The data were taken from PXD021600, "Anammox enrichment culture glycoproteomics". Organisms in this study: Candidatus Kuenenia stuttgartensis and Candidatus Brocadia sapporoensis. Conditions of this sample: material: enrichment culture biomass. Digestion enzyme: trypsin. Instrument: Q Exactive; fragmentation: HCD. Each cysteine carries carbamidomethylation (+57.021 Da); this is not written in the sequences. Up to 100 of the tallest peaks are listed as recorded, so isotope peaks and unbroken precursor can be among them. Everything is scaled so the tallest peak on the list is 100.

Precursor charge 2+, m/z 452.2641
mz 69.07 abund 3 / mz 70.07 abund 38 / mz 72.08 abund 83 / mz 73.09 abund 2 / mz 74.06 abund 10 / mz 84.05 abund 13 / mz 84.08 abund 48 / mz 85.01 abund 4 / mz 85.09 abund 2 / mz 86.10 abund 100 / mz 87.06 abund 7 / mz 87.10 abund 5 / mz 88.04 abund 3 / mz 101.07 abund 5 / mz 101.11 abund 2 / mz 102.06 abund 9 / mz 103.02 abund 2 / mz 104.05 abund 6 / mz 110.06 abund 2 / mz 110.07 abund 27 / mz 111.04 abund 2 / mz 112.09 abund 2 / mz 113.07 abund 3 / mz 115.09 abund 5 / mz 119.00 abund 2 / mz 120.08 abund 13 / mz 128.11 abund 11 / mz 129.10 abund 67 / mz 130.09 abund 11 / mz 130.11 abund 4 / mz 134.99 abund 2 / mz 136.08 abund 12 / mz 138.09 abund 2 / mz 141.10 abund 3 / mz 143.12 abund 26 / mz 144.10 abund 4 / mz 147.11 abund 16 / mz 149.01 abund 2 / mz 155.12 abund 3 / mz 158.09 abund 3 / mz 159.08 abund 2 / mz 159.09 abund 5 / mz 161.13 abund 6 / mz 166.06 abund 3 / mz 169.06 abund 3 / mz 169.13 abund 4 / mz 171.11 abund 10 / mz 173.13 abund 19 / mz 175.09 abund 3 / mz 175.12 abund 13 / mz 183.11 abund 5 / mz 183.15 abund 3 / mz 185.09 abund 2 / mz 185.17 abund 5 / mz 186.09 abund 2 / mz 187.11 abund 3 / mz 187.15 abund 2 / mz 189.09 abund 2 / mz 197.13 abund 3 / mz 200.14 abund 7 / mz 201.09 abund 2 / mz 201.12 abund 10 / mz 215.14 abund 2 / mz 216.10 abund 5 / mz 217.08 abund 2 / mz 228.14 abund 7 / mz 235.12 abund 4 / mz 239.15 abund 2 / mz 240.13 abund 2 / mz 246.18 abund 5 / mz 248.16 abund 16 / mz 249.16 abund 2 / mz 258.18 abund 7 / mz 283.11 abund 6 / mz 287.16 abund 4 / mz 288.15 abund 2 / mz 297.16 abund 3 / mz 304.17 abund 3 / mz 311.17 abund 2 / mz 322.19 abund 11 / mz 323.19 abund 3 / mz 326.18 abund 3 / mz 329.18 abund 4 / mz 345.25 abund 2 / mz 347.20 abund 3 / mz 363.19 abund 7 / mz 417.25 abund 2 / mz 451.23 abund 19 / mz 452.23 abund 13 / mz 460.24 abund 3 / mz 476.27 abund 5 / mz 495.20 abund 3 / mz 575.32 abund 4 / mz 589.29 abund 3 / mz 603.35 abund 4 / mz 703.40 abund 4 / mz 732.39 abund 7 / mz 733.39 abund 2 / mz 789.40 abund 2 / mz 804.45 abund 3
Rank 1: unassigned